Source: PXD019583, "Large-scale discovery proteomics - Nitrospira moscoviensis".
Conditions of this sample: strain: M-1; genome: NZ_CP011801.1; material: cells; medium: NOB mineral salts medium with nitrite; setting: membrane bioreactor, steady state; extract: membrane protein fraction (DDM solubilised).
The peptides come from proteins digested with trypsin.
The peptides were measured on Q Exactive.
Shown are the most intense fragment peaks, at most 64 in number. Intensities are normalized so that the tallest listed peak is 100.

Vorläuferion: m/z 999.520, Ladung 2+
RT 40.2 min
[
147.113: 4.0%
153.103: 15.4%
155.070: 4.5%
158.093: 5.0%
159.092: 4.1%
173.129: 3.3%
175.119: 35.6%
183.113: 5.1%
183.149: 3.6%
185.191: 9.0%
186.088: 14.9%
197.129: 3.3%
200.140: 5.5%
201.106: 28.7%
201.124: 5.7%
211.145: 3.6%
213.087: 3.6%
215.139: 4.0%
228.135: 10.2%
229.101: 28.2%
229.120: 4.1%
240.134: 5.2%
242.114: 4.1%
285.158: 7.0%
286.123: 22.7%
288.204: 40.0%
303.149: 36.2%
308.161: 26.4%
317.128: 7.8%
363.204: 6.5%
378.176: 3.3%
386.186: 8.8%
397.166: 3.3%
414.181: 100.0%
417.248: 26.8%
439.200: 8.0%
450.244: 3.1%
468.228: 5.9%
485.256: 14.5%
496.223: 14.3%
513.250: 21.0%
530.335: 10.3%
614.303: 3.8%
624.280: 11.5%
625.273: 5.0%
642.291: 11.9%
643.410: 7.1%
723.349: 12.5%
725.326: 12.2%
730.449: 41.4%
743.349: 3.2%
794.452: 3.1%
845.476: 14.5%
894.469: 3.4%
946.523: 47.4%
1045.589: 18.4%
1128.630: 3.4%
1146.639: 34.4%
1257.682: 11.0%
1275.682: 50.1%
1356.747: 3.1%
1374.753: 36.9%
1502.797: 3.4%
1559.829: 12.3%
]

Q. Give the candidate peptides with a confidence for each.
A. (-17.03)-QVPMGQVETVTDSLIELR (prob. 99%)

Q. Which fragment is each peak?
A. y1-NH3 (158.09), internal TV-CO (173.13), y1 (175.12), a2 (183.11), internal GQ (186.09), internal VP (197.13), internal QV-CO (200.14), internal PM-CO (201.11), internal TV (201.12), internal QV (228.14), internal PM (229.10), internal VE (229.12), internal GQV (285.16), internal PMG (286.12), y2 (288.20), b3 (308.16), internal MGQ (317.13), internal PMGQ (414.18), y3 (417.25), b4 (439.20), a5 (468.23), b5 (496.22), internal PMGQV (513.25), y4 (530.34), b6 (624.28), internal PMGQVE (642.29), y5 (643.41), b7 (723.35), y6 (730.45), y7 (845.48), y16++ (894.47), y8 (946.52), y9 (1045.59), y10-H2O (1128.63), y10 (1146.64), y11-H2O (1257.68), y11 (1275.68), y12-H2O (1356.75), y12 (1374.75), y13 (1502.80), y14 (1559.83)

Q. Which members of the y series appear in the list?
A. y1, y2, y3, y4, y5, y6, y7, y8, y9, y10, y11, y12, y13, y14 and y16.

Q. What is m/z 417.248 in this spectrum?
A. That peak, m/z 417.248, is y3: the last 3 residues (ELR), charge 1+.

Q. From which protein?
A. Putative Quinol-cytochrome c reductase, FeS subunit, modulated with PRC-barrel (Modular protein) (NITMOv2_0734, A0A0K2G8A8), residues 47 to 64.